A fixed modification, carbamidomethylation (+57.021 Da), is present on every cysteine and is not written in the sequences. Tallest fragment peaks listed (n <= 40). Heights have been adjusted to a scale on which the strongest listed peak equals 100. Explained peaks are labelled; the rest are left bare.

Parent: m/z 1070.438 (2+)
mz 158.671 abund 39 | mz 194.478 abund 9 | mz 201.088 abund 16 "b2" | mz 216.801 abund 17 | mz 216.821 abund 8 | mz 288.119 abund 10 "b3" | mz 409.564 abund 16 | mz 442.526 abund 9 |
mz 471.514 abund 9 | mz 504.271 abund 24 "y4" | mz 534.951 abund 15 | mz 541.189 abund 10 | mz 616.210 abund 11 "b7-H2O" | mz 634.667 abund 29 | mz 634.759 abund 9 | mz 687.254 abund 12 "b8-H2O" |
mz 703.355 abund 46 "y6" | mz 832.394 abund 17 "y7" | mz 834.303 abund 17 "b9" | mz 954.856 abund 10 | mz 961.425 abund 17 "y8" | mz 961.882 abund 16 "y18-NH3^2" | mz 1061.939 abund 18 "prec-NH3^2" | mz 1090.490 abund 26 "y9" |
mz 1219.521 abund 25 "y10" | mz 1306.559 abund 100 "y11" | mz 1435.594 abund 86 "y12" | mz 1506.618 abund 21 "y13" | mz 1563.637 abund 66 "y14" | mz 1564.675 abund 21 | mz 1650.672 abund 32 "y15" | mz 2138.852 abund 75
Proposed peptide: AESSDSGAESEEEEAQEEVK (very high)
Modifications: none; Molecular formula: C83H130N22O44; Calculated monoisotopic mass: 2138.8611 Da; Matched intensity: 67%; Bond coverage: 13 of 19; Protein match: Acyl-CoA-binding domain-containing protein 5 (ACBD5, Q5T8D3); Location: 191-210; Precursor neutral mass: 2138.861 Da; Stretches of unproven order: A1-E2, S4-D5, A15-Q16, E17-K20

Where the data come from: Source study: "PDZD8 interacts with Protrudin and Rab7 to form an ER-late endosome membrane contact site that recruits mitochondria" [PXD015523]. The biological material was derived from Homo sapiens. Protease used: trypsin. The instrument in this experiment was Q Exactive Plus. Note that fragments of known charge are reported as if singly charged.